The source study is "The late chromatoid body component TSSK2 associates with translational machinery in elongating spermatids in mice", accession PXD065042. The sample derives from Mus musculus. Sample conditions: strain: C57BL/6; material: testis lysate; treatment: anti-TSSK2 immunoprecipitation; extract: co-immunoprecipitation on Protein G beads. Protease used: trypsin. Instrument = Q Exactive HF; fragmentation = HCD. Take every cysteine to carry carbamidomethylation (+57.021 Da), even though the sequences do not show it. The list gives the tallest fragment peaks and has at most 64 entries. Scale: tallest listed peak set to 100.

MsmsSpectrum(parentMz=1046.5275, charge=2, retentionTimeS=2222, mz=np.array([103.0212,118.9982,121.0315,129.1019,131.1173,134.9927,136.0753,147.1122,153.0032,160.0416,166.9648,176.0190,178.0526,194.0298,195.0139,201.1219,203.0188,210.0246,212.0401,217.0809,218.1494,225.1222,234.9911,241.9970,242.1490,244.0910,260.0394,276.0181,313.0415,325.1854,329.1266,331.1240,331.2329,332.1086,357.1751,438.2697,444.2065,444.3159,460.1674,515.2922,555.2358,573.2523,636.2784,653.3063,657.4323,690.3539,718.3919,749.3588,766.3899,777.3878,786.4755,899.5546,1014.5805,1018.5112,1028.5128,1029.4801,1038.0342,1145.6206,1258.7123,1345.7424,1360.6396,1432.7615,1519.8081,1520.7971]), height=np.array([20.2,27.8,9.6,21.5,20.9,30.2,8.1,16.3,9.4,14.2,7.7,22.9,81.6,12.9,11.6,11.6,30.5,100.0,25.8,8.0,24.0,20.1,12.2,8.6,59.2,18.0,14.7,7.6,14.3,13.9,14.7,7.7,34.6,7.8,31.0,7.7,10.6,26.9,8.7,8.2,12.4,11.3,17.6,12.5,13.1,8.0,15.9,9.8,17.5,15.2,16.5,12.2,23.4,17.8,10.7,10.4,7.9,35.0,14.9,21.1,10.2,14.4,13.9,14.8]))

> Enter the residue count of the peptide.
19 residues.

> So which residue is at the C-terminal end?
Lysine (K)

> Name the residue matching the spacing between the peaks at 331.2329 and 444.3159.
The peaks are 113.0830 apart, matching leucine or isoleucine (L/I) with residue mass 113.0841.

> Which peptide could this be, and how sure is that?
IQDSESSSLMDIENVILAK
Confidence: confident
Alternatives: n/a

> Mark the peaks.
242.1490: b2, 1145.6206: y10, 331.2329: y3, 357.1751: b3, 444.3159: y4, 218.1494: y2, 1014.5805: y9, 129.1019: y1-H2O, 1345.7424: y12, 225.1222: b2-NH3, 786.4755: y7, 147.1122: y1, 1258.7123: y11, 1432.7615: y13, 1519.8081: y14, 657.4323: y6, 555.2358: b5-H2O, 899.5546: y8, 201.1219: y2-NH3, 573.2523: b5, 444.2065: b4, 460.1674: internal-QDSE, 332.1086: internal-DSE, 331.1240: internal-QDS

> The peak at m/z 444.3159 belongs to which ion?
m/z 444.3159 represents y4, namely the last 4 residues (ILAK), charge 1+.

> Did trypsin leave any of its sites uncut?
No, none.